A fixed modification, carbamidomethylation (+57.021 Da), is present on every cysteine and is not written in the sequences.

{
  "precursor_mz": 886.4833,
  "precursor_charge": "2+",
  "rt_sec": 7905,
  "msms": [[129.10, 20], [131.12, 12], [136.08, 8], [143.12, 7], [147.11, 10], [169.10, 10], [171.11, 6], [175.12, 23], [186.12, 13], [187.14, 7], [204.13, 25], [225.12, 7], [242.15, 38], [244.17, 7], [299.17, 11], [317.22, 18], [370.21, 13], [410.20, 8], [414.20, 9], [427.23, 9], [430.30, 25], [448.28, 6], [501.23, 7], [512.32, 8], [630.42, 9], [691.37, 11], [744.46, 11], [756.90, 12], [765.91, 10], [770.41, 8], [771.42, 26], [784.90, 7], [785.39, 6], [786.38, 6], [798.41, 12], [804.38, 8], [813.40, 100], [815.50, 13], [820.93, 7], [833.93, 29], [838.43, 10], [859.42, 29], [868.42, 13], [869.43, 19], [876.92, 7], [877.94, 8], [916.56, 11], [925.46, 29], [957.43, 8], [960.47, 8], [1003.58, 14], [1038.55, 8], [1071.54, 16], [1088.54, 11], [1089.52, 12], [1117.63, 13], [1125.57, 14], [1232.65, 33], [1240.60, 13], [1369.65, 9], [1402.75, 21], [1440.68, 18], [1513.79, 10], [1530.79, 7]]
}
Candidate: no confident match

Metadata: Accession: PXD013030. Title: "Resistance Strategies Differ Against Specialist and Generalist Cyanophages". Digestion: trypsin. The instrument was Q Exactive, and the fragmentation method was HCD.